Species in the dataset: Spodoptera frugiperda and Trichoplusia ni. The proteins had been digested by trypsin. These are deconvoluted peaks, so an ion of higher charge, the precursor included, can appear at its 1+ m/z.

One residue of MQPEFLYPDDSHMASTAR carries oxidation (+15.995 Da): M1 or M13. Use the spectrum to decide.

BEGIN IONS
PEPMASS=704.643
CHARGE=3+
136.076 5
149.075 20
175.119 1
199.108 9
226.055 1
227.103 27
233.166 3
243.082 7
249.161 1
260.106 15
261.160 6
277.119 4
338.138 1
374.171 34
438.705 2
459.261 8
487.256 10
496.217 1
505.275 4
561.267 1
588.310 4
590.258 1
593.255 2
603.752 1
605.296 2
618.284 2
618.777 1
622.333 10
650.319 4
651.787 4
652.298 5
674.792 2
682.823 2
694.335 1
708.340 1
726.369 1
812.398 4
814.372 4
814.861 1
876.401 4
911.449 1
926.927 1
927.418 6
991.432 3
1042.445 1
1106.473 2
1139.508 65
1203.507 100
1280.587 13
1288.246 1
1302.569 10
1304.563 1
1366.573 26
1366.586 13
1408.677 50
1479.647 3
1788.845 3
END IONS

The evidence from b2 at 260.106, y11 at 1203.507 and y12 at 1366.573 fits M13 and not M1. The site is M13, and the peptide is written MQPEFLYPDDSHM(+15.99)ASTAR.

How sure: 99%
Interpreted peaks: [(136.076, "immonium Y"), (175.119, "y1"), (243.082, "b2-NH3"), (260.106, "b2"), (374.171, "internal PEF"), (438.705, "y8++"), (487.256, "y5-H2O"), (496.217, "y9++"), (505.275, "y5"), (588.310, "y6-CH4SO"), (593.255, "y11-H2O++"), (650.319, "internal PEFLY"), (652.298, "y6"), (674.792, "y12-H2O++"), (812.398, "y8-CH4SO"), (876.401, "y8"), (926.927, "y16++"), (991.432, "y9"), (1106.473, "y10"), (1139.508, "y11-CH4SO"), (1203.507, "y11"), (1302.569, "y12-CH4SO"), (1366.573, "y12"), (1479.647, "y13")]